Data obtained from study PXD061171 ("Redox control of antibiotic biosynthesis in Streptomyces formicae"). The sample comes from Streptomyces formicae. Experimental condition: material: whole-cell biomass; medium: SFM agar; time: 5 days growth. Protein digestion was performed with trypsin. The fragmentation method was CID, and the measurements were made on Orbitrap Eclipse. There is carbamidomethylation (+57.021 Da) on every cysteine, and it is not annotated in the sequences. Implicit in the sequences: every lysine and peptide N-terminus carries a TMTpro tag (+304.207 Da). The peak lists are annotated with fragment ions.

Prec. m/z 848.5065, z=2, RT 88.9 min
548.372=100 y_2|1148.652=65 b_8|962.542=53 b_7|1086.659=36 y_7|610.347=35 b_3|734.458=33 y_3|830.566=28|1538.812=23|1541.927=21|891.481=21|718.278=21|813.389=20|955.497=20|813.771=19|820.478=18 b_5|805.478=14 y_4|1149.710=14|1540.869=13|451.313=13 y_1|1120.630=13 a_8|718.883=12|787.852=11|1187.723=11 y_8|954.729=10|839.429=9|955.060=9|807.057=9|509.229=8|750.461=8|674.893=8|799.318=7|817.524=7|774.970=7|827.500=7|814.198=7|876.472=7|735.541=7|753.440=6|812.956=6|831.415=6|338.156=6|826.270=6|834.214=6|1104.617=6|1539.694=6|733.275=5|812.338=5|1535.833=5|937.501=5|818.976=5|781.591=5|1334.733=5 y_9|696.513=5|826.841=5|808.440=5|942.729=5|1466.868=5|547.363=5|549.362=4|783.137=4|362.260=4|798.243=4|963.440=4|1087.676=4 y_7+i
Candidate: GFTPLAAWPK 99%
Formula: C70[13C]14H128N14[15N]4O18; Monoisotopic mass: 1695.0005 Da; Error: -1.2 ppm; Explained intensity: 46%; Cleavages seen: 8 of 9; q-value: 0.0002; Protein: SWIM-type domain-containing protein (KY5_4893c, A0A291QDX7); Location: 388-397; Observed mass: 1694.998 Da; Order taken from the database: P4-L5